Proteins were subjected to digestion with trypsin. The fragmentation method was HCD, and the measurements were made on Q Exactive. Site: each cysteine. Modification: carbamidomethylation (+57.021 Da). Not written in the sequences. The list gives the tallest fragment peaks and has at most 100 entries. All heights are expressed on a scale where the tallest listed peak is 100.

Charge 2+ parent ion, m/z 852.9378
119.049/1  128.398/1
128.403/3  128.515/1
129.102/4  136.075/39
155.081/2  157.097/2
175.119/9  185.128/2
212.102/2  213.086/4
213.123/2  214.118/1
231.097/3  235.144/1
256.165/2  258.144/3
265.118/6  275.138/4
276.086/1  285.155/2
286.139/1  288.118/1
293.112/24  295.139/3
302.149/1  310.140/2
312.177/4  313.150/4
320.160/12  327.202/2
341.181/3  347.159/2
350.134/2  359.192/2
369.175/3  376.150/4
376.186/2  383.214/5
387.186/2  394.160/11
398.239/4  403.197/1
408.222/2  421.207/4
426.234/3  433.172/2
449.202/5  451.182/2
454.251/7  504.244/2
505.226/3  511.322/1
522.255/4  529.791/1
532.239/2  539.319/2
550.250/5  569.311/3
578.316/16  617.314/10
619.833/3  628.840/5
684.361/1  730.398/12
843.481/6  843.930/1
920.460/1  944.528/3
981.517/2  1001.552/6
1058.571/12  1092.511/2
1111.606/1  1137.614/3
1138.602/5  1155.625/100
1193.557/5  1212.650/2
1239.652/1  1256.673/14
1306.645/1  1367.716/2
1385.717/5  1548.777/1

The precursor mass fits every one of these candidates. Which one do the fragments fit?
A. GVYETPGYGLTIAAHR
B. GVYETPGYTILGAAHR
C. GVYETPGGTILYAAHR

Choose C, GVYETPGGTILYAAHR.

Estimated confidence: firm, 99%
Fragment matches: 175.119 [y1], 312.177 [y2], 383.214 [y3], 454.251 [y4], 617.314 [y5], 730.398 [y6], 843.481 [y7], 944.528 [y8], 1001.552 [y9], 1058.571 [y10], 529.791 [y10²⁺], 1155.625 [y11], 578.316 [y11²⁺], 1256.673 [y12], 628.840 [y12²⁺], 1385.717 [y13], 1548.777 [y14], 157.097 [b2], 320.160 [b3], 449.202 [b4], 550.250 [b5], 1137.614 [y11-H2O], 1138.602 [y11-NH3], 569.311 [y11-H2O²⁺], 1239.652 [y12-NH3], 619.833 [y12-H2O²⁺], 684.361 [y13-H2O²⁺], 302.149 [b3-H2O], 532.239 [b5-H2O], 129.102 [a2], 421.207 [a4], 522.255 [a5], 843.930 [parent-H2O²⁺], 155.081 [internal PG], 212.102 [internal PGG], 213.086 [internal ET-H2O], 231.097 [internal ET], 265.118 [internal YE-CO], 293.112 [internal YE], 313.150 [internal TPGG], 376.150 [internal YET-H2O], 394.160 [internal YET], 426.234 [internal PGGTI], 539.319 [internal PGGTIL], 136.075 [immonium Y]